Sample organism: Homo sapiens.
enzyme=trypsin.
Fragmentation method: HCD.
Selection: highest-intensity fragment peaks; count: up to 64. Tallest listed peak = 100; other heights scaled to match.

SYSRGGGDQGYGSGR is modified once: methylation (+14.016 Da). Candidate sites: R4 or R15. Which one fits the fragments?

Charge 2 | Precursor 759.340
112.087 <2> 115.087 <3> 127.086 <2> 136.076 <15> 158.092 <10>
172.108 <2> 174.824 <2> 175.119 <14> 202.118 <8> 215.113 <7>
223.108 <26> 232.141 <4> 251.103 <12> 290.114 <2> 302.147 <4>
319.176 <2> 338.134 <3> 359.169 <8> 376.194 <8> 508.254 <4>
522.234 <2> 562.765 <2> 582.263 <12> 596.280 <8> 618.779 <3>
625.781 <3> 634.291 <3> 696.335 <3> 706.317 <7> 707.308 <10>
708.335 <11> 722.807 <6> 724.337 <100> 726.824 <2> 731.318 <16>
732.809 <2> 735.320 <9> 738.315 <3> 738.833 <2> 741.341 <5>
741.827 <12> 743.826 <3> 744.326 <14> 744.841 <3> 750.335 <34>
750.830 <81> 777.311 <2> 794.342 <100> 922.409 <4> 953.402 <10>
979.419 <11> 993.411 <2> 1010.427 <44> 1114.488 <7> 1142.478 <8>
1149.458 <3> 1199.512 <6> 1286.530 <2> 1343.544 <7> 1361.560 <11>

Supporting ion data: y7 at 724.337, b8 at 794.342 and y11 at 1010.427. Fit: R4, not R15. It is on R4, making the peptide SYSR[Methyl]GGGDQGYGSGR.

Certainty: near certain
Assigned peaks: imm R-NH3 at 112.087, imm Y at 136.076, y1-NH3 at 158.092, y1 at 175.119, y2-NH3 at 215.113, a2 at 223.108, y2 at 232.141, b2 at 251.103, y3-NH3 at 302.147, y3 at 319.176, b3 at 338.134, y4-NH3 at 359.169, y4 at 376.194, b4 at 508.254, y5-NH3 at 522.234, y12-NH3²⁺ at 582.263, y6 at 596.280, y13-NH3²⁺ at 625.781, y13²⁺ at 634.291, y7-H2O at 706.317, y7-NH3 at 707.308, y7 at 724.337, precursor-H2O²⁺ at 750.335, precursor-NH3²⁺ at 750.830, b8-NH3 at 777.311, b8 at 794.342, b9 at 922.409, y10 at 953.402, b10 at 979.419, y11-NH3 at 993.411, y11 at 1010.427, a11 at 1114.488, b11 at 1142.478, b12 at 1199.512, b13 at 1286.530, b14 at 1343.544